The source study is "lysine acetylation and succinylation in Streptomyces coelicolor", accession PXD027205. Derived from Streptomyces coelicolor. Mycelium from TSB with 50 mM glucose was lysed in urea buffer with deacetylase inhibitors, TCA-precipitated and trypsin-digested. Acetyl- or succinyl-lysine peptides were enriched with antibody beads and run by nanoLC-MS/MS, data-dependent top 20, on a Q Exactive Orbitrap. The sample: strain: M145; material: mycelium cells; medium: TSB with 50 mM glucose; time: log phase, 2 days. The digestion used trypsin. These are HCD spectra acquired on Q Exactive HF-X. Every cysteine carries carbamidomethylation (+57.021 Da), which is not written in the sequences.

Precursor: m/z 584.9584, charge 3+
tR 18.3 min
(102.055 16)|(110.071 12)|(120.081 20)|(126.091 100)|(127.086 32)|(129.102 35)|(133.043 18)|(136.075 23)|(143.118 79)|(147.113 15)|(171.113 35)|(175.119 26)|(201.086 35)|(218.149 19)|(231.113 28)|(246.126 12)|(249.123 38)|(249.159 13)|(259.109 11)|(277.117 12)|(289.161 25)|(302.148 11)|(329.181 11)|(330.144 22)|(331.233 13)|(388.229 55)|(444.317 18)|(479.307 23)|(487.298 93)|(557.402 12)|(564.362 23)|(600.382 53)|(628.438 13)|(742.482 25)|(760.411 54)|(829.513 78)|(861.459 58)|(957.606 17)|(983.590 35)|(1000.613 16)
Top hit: EFAESTGK[+42.0106]TCIVVNR
Confidence: confident, 99%
Mods: acetylation on K8 | Formula: C74H121N21O26S | Calculated mass: 1751.8512 Da | Explained intensity: 56% | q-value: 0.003 | Source protein: 3-hydroxybutyryl-coA dehydrogenase (SCO5385, Q9K4C6) | Residues: 168-182 | Organism: Streptomyces coelicolor | Order taken from the database: E1-F2, A3-K8
Fragment ions:
102.055,a1
120.081,imm. F
126.091,imm. K(ac)-NH3
133.043,imm. C(cam)
143.118,imm. K(ac)
175.119,y1
249.123,a2
259.109,b2-H2O
277.117,b2
289.161,y2
329.181,TGK[+42.0106] internal
330.144,b3-H2O
388.229,y3
487.298,y4
600.382,y5
760.411,y6
861.459,y7